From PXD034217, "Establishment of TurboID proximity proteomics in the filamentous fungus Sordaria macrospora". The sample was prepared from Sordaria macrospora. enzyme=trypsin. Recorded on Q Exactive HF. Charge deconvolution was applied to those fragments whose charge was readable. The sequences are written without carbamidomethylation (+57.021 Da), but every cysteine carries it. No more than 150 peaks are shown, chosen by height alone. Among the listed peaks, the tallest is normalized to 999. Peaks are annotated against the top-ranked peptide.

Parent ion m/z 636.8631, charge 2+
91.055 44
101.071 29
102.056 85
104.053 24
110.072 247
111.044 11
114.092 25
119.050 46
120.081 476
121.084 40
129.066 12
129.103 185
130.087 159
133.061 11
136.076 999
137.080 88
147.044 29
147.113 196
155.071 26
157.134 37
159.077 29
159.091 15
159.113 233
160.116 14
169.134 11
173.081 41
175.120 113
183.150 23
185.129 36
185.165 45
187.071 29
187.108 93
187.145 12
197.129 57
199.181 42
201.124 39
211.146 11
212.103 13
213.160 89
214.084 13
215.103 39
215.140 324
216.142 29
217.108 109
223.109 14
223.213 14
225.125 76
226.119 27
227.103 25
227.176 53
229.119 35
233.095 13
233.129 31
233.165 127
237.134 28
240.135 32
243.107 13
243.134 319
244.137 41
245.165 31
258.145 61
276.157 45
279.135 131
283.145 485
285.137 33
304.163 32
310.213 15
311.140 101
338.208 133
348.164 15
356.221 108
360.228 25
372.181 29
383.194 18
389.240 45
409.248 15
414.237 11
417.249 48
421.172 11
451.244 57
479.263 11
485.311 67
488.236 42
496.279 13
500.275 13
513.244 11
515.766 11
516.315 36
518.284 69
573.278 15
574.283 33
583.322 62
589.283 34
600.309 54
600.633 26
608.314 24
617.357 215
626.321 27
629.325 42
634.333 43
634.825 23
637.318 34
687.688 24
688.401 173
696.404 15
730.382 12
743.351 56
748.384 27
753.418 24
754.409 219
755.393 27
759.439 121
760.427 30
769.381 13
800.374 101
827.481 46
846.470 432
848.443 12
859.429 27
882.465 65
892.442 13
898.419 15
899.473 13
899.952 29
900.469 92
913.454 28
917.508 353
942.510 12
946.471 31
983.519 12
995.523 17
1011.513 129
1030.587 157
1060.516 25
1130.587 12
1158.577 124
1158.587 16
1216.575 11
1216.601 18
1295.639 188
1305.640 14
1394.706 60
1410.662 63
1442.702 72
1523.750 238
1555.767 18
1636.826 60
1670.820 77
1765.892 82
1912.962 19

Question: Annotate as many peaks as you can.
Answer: y(1) = 175.120, y(2) = 304.163, y(3) = 417.249, y(4) = 516.315, y(6) = 688.401, y(7) = 759.439, y(8) = 846.470, y(9) = 917.508, y(10) = 1030.587, b(2) = 243.134, b(3) = 356.221, b(2)-H2O = 225.125, b(3)-H2O = 338.208, b(4)-H2O = 409.248, b(5)-H2O = 496.279, a(1) = 102.056, a(2) = 215.140, a(2) M+1 = 216.142, b(2) M+1 = 244.137

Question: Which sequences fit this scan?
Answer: ELLASAATVLER
Certainty: 99%
Other contenders: none in contention